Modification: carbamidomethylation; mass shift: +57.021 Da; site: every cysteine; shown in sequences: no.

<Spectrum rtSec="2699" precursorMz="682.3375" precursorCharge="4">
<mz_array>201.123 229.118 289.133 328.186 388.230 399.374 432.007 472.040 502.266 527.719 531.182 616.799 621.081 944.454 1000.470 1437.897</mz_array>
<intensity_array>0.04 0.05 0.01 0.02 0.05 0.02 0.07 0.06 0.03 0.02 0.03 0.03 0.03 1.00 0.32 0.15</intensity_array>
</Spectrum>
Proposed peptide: DLVVTAQPGSYYTVCKPGMVGDGVGR, toss-up
Measured neutral mass: 2725.321 Da
What each peak is: 201.123 a_2 | 229.118 b_2 | 289.133 internal-CK | 328.186 b_3 | 388.230 y_4 | 616.799 y_12^2+ | 944.454 y_10 | 1000.470 y_19^2+

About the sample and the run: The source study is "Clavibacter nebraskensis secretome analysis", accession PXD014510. Sample species: Clavibacter nebraskensis NCPPB 2581. Conditions of this sample: material: bacterial secretome; strain: DOAB232 (weakly aggressive); medium: tomato xylem sap (non-host). Proteins were cut into peptides with trypsin. Instrument used: Q Exactive.